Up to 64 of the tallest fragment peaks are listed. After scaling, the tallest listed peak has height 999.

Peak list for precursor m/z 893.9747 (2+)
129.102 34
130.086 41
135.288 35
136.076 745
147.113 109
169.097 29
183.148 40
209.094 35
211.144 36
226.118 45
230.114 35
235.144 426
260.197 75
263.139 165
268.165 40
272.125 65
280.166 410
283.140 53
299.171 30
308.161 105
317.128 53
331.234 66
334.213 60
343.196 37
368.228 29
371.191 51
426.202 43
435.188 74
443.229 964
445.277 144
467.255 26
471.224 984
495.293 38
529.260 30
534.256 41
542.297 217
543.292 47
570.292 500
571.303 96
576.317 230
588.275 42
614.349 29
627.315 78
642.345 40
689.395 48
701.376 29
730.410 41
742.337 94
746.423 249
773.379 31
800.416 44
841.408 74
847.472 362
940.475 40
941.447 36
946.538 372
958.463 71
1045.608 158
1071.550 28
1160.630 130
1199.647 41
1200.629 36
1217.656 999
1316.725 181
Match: [Gln->pyro-Glu]-QPVYVGDVVTGIMNAIK (confidence 0.99)
PTMs: cyclisation to pyroglutamate on the N-terminus
Molecular formula: C81H131N19O24S
Calculated monoisotopic mass: 1785.9335 Da
Protein: NADH dehydrogenase [ubiquinone] 1 alpha subcomplex subunit 9, mitochondrial (PSYICH_LOCUS11014, A0A9P0GI26)
Protein's organism: Psylliodes chrysocephalus
Observed mass: 1785.935 Da
Residues the ladder does not order: Q1-P2
Marked peaks: y1 +K 147.113; y2 +I 260.197; y3 +A 331.234; y4 +N 445.277; y5 +M 576.317; y6 +I 689.395; y7 +G 746.423; y8 +T 847.472; y9 +V 946.538; y10 +V 1045.608; y11 +D 1160.630; y12 +G 1217.656; y13 +V 1316.725; b2 +[Gln->pyro-Glu]-QP 209.094; b3 +V 308.161; b4 +Y 471.224; b5 +V 570.292; b6 +G 627.315; b7 +D 742.337; b8 +V 841.408; b9 +V 940.475; y1-H2O 129.102; y1-NH3 130.086; y12-H2O 1199.647; y12-NH3 1200.629; a3 280.166; a4 443.229; a5 542.297; internal-VY-CO 235.144; internal-VY 263.139; internal-VGD 272.125; internal-NAI 299.171; internal-MNA 317.128; internal-VGDV 371.191; internal-YVGD 435.188; Imm-Y 136.076

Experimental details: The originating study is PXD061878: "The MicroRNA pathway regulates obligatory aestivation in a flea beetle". Sampled organism(s): Psylliodes chrysocephalus. Experimental condition: material: whole body, adult females (pool of 4). The proteins had been digested by trypsin. The measurements used Q Exactive as the mass spectrometer and HCD for fragmentation.